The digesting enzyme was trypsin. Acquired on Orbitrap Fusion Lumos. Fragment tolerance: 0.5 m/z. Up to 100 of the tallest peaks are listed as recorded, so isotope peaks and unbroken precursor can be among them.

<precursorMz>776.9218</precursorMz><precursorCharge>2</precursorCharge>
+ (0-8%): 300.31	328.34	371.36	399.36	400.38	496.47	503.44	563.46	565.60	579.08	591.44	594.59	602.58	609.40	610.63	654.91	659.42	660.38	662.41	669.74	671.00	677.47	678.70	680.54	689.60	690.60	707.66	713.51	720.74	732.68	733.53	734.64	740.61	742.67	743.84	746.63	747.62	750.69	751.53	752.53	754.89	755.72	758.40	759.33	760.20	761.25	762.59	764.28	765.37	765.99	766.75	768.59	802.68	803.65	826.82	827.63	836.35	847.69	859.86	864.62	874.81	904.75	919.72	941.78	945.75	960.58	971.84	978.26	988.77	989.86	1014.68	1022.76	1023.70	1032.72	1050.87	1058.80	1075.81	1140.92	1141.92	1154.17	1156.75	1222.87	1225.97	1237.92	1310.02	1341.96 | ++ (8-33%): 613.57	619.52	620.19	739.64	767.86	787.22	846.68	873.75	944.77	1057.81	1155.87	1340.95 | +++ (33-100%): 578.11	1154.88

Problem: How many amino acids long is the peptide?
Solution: Peptide length = 15 residues.

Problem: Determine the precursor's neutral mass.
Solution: The expression (m/z − 1.00728) × 2 evaluates to 1551.829 Da.

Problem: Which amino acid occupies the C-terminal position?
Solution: Lysine, written K.

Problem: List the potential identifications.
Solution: IVDAPPNPALSFSPK 99%

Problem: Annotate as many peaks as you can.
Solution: y11(2+) = 578.11; y11 = 1154.88; y11 13C = 1155.87; y13 = 1340.95; y10 = 1057.81; y12(2+) = 613.57; precursor-H2O(2+) = 767.86; y8 = 846.68; b4 = 399.36; b7-H2O = 689.60; y13 13C = 1341.96; b3 = 328.34; y12 = 1225.97; b10 = 988.77; a4 = 371.36; y14(2+) = 720.74; b7 = 707.66; b10 13C = 989.86; b4 13C = 400.38